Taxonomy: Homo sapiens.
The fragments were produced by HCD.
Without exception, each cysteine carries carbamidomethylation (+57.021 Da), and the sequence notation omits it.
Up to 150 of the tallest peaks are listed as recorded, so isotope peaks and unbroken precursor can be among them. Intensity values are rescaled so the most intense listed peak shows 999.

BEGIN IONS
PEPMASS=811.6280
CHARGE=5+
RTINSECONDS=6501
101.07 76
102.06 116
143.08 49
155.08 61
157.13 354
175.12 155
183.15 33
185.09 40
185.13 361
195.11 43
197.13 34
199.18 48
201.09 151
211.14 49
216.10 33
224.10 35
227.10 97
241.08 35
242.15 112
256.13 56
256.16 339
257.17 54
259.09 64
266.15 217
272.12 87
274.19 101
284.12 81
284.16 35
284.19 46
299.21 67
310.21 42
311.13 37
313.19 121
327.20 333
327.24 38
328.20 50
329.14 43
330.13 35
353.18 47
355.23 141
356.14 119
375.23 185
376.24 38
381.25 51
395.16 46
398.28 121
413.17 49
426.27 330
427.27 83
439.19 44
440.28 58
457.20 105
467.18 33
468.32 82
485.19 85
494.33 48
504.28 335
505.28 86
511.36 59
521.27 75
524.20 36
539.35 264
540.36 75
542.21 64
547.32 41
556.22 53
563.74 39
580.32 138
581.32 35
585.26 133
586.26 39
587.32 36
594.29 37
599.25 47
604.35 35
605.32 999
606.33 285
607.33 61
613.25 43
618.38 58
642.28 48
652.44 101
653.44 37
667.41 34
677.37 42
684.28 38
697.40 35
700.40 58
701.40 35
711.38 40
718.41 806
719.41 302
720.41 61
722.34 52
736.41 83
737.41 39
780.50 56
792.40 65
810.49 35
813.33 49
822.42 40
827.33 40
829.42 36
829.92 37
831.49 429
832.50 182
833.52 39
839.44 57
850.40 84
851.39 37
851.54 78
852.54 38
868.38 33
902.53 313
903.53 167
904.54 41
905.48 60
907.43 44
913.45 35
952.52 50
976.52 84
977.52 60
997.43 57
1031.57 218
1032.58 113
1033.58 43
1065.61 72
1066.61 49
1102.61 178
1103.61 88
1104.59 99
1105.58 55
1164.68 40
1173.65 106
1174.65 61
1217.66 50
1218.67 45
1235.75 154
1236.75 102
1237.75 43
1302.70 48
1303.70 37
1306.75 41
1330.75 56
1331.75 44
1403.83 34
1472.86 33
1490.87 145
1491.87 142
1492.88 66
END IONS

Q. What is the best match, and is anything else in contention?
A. ALAAVLLQALDRPASPPAPSGSQQGPEEEAAEALLTETVR
ID confidence: near certain

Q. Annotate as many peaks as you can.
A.
101.07 → immonium Q
102.06 → immonium E
143.08 → internal AA
155.08 → internal GP
157.13 → a2
175.12 → y1
185.09 → internal SP
185.13 → b2
195.11 → internal PP
201.09 → internal EA
216.10 → internal SQ
227.10 → internal PE
241.08 → internal EE-H2O
242.15 → internal LQ
256.13 → internal PAS
256.16 → b3
257.17 → b3 isotope
259.09 → internal EE
266.15 → internal PPA
272.12 → internal EAA
274.19 → y2
284.12 → internal GPE
299.21 → a4
313.19 → internal LQA
327.20 → b4
328.20 → b4 isotope
329.14 → internal PSGS
330.13 → internal EEA
353.18 → internal PASP
355.23 → internal LLQ
356.14 → internal PEE
375.23 → y3
376.24 → y3 isotope
398.28 → a5
413.17 → internal GPEE
426.27 → b5
427.27 → b5 isotope
457.20 → internal PSGSQ
485.19 → internal PEEE
504.28 → y4
505.28 → y4 isotope
511.36 → a6
521.27 → internal PASPPA
539.35 → b6
540.36 → b6 isotope
556.22 → internal PEEEA
585.26 → internal PSGSQQ
586.26 → internal PSGSQQ isotope
587.32 → y11++
605.32 → y5
606.33 → y5 isotope
607.33 → y5 2nd isotope
618.38 → b12++
652.44 → b7
653.44 → b7 isotope
700.40 → y6-H2O
701.40 → y6-H2O isotope
718.41 → y6
719.41 → y6 isotope
720.41 → y6 2nd isotope
780.50 → b8
829.42 → y15++
829.92 → y15++ isotope
831.49 → y7
832.50 → y7 isotope
851.54 → b9
852.54 → b9 isotope
902.53 → y8
903.53 → y8 isotope
913.45 → y17-NH3++
1031.57 → y9
1032.58 → y9 isotope
1033.58 → y9 2nd isotope
1102.61 → y10
1103.61 → y10 isotope
1173.65 → y11
1174.65 → y11 isotope
1235.75 → b12
1236.75 → b12 isotope
1237.75 → b12 2nd isotope
1302.70 → y12
1303.70 → y12 isotope
1403.83 → b14
1472.86 → b15-H2O
1490.87 → b15
1491.87 → b15 isotope
1492.88 → b15 2nd isotope

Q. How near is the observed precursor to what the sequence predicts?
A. Taking 811.6276 as the calculated m/z, the error equals +0.4 ppm.

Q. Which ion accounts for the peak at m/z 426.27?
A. m/z: 426.27 | Ion: b5 | Description: the first 5 residues (ALAAV), charge 1+

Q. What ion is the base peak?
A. You are looking at y5 at m/z 605.32, which corresponds to the last 5 residues (TETVR), charge 1+.

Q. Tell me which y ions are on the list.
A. y1, y2, y3, y4, y5, y6, y7, y8, y9, y10, y11, y12 and y15.